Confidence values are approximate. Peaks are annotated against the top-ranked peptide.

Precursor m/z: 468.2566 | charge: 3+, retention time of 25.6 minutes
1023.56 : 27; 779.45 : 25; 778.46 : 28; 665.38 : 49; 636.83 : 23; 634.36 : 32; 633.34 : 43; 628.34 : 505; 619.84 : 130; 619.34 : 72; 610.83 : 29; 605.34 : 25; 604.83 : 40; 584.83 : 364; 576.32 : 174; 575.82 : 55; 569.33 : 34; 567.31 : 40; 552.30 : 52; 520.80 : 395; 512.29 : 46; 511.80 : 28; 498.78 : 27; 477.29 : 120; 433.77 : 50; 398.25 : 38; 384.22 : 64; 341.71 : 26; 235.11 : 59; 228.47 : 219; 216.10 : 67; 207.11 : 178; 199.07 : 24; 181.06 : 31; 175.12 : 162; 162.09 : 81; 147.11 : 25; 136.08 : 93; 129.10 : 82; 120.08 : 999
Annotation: 120.08 (F immonium) | 175.12 (y1) | 207.11 (a2) | 216.10 (int. SQ) | 235.11 (b2) | 341.71 (y5^2) | 398.25 (y6^2) | 433.77 (y7^2) | 477.29 (y8^2) | 512.29 (y9-NH3^2) | 520.80 (y9^2) | 552.30 (y4-NH3) | 569.33 (y4) | 575.82 (y10-H2O^2) | 576.32 (y10-NH3^2) | 584.83 (y10^2) | 619.34 (y11-H2O^2) | 619.84 (y11-NH3^2) | 628.34 (y11^2) | 665.38 (y5-NH3) | 778.46 (y6-NH3) | 1023.56 (y9-NH3)
Peptide matches: {"FSQSSALITHRR": "firm, 99%"}
Modified residues: none | Error: +0.2 ppm | Matched intensity: 80% | Cleavages seen: 9 of 11 | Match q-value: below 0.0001 | From protein: Zinc finger and SCAN domain-containing protein 2 (ZSCAN2, Q7Z7L9) | Protein positions: 399-410 | Species: Homo sapiens | Observed mass: 1401.748 Da | Stretches of unproven order: T9-R11

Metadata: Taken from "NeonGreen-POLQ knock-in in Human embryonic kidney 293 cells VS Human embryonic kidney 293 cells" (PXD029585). The sample under study is from Homo sapiens. Conditions of this sample: strain: HEK-293T; material: nuclear extract; extract: mNeonGreen-Trap immunoprecipitation. The sample was digested using trypsin. Recorded with HCD fragmentation (instrument: Orbitrap Exploris 480).